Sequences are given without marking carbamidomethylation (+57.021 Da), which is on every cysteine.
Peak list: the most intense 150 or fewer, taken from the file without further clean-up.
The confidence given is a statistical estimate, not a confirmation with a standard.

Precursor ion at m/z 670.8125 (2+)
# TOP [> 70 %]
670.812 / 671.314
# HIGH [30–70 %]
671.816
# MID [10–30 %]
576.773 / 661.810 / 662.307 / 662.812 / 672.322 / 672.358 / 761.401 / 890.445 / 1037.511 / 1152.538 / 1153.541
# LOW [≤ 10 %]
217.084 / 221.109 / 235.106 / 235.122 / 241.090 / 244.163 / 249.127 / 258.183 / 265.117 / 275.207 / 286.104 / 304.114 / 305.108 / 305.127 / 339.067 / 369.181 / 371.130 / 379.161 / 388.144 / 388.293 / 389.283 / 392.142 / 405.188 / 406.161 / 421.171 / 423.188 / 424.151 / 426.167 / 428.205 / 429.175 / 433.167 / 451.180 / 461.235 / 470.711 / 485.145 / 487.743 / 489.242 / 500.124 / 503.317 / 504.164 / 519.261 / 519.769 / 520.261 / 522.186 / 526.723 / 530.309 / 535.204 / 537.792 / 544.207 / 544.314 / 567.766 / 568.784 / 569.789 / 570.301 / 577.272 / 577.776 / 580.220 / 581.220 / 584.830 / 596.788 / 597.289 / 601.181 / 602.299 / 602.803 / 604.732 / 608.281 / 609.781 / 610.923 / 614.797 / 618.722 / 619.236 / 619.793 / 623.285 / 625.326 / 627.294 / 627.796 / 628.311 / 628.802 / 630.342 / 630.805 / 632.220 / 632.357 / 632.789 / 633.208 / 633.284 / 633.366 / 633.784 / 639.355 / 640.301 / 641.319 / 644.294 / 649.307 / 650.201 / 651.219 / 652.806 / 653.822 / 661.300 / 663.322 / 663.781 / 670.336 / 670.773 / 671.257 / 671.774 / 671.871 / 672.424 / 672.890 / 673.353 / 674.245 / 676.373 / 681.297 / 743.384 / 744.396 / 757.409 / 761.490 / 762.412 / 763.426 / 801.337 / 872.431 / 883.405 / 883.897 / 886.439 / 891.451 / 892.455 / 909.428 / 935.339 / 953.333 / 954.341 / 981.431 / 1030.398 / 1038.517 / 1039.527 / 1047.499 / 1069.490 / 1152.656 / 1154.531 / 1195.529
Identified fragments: y2-NH3+ = 258.183 | y2+ = 275.207 | b3-H2O+ = 286.104 | b3+ = 304.114 | y3+ = 388.293 | internal DFE = 392.142 | internal FEE = 406.161 | a4+ = 423.188 | b4-H2O+ = 433.167 | b4+ = 451.180 | y4+ = 503.317 | y8++ = 519.261 | internal FEEE = 535.204 | y9-H2O++ = 567.766 | y9++ = 576.773 | y9++ 13C = 577.272 | y9++ 13C2 = 577.776 | b5+ = 580.220 | b5+ 13C = 581.220 | y10++ = 627.294 | y10++ 13C = 627.796 | y5+ = 632.357 | p-H2O++ = 661.810 | p-NH3++ = 662.307 | p-NH3++ 13C = 662.812 | p++ = 670.812 | p++ 13C = 671.314 | p++ 13C2 = 671.816 | p++ 13C3 = 672.322 | y6-H2O+ = 743.384 | y6+ = 761.401 | y7-H2O+ = 872.431 | y7+ = 890.445 | y7+ 13C = 891.451 | y7+ 13C2 = 892.455 | b8+ = 953.333 | b8+ 13C = 954.341 | y8+ = 1037.511 | y8+ 13C = 1038.517 | y8+ 13C2 = 1039.527 | y9+ = 1152.538 | y9+ 13C = 1153.541
Matches:
* STDFEEEDIKK	0.99
Modifications: none
Calculated mass: 1339.6143 Da
Precursor mass error: -2.9 ppm
Backbone bonds with an ion: 9 of 10
Precursor neutral mass: 1339.610 Da

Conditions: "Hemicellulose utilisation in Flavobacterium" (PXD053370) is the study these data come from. The sample was sourced from Flavobacterium sp. F52. Sample conditions: material: whole cells; medium: minimal A medium with glucose. enzyme=trypsin. Acquisition was done on Orbitrap Fusion.